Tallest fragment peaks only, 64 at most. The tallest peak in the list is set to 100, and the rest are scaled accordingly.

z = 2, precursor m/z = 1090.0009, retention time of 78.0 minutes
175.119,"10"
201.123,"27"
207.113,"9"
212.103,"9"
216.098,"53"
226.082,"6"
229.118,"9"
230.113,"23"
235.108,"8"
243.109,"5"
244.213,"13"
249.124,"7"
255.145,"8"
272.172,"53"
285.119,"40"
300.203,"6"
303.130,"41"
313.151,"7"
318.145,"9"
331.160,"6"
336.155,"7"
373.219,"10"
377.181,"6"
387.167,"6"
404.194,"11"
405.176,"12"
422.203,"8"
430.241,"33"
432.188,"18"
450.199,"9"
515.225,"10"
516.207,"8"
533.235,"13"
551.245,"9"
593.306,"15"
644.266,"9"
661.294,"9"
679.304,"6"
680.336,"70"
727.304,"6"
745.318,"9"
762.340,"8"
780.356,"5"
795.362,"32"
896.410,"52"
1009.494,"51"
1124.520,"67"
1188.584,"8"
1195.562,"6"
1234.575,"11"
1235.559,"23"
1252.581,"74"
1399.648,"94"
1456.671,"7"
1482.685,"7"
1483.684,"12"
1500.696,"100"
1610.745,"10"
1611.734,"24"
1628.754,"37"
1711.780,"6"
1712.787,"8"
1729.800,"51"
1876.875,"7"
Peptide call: TNSFTQTFQDLTDSYGTPR (0.99)
PTMs: none | Elemental formula: C94H139N25O35 | Calculated monoisotopic mass: 2177.9865 Da | Share of listed intensity explained: 91% | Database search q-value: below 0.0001 | Protein match: V-type proton ATPase subunit a (EHI_074020, C4M2Z1) | Species: Entamoeba histolytica
Peaks accounted for:
1500.696,y13
1399.648,y12
1252.581,y11
680.336,y6
1124.520,y10
216.098,b2
272.172,y2
896.410,y8
1729.800,y15
1009.494,y9
303.130,b3
285.119,b3-H2O
1628.754,y14
430.241,y4
795.362,y7
201.123,internal DL-CO
1611.734,y14-NH3
230.113,internal TQ
1235.559,y11-NH3
432.188,b4-H2O
593.306,y5
533.235,b5-H2O
1483.684,y13-H2O iso1
1234.575,y11-H2O
1610.745,y14-H2O
373.219,y3
175.119,y1
212.103,internal TQ-H2O
551.245,b5
207.113,internal SF-CO
661.294,b6-H2O
229.118,internal DL
318.145,internal SFT-H2O
450.199,b4
255.145,y2-NH3
1712.787,y15-NH3
762.340,b7-H2O
422.203,a4
235.108,internal SF
313.151,internal TQT-H2O
336.155,internal SFT
1876.875,y16
249.124,internal FT
1482.685,y13-H2O
331.160,internal TQT
679.304,b6
377.181,internal FTQ
1711.780,y15-H2O
780.356,b7

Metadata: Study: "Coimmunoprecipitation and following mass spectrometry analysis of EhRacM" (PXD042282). Organism(s): Entamoeba histolytica HM-1:IMSS. Experimental condition: strain: HM-1:IMSS; material: trophozoites; genotype: empty vector (pEhEx-HA mock); treatment: DSP crosslinking; medium: BIS medium; extract: anti-HA co-immunoprecipitation eluate. Proteins were digested with trypsin. MS used: Orbitrap Fusion Lumos.